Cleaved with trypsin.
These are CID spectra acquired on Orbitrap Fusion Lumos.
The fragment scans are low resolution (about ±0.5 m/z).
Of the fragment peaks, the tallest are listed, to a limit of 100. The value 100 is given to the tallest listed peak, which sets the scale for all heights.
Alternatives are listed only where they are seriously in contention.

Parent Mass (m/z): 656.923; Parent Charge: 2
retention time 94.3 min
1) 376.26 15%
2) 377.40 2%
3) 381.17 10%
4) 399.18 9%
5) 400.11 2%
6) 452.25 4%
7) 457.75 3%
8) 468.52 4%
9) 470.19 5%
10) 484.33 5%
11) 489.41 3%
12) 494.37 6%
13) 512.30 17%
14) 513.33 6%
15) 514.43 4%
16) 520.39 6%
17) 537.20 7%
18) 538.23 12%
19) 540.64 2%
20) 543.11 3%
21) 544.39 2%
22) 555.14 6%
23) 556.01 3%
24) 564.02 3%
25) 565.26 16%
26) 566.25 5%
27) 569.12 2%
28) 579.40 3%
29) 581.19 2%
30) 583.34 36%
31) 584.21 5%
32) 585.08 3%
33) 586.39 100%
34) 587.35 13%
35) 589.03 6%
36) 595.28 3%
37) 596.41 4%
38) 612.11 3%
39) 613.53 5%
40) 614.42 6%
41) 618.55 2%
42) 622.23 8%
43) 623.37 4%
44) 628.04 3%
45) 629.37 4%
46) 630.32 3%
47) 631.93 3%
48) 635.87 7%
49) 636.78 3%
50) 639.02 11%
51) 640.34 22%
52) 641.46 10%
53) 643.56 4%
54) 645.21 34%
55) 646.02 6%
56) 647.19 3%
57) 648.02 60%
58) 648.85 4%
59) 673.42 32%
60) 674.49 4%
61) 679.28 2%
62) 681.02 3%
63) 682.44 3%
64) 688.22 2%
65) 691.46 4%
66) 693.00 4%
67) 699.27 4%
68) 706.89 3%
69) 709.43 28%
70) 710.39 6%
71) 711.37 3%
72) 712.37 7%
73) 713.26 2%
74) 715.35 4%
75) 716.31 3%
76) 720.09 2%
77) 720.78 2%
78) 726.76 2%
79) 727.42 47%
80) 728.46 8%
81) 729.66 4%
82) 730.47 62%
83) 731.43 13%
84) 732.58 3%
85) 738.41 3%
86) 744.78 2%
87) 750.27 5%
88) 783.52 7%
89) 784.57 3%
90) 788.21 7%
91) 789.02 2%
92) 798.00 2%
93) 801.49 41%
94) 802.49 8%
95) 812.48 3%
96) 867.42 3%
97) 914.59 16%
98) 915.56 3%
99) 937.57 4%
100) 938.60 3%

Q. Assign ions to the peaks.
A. 376.26 y1 +K(tmt); 489.41 y2 +L; 586.39 y3 +P; 673.42 y4 +S; 730.47 y5 +G; 801.49 y6 +A; 914.59 y7 +I; 399.18 b4; 512.30 b5 +I; 583.34 b6 +A; 640.34 b7 +G; 727.42 b8 +S; 937.57 b10 +PL; 783.52 y6-H2O; 381.17 b4-H2O; 709.43 b8-H2O; 565.26 b6-H2O or y9^2; 648.02 parent-H2O^2; 377.40 y1+i; 400.11 b4+i; 513.33 b5+i; 584.21 b6+i; 587.35 y3+i; 641.46 b7+i; 674.49 y4+i; 710.39 b8-H2O+i; 728.46 b8+i; 731.43 y5+i; 784.57 y6-H2O+i; 802.49 y6+i; 915.56 y7+i; 938.60 b10+i

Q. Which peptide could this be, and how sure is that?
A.
#1 ALTLIAGSPLK(tmt) (firm, 99%)

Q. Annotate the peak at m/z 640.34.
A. m/z 640.34 is identified as b7, representing the first 7 residues (ALTLIAG), charge 1+.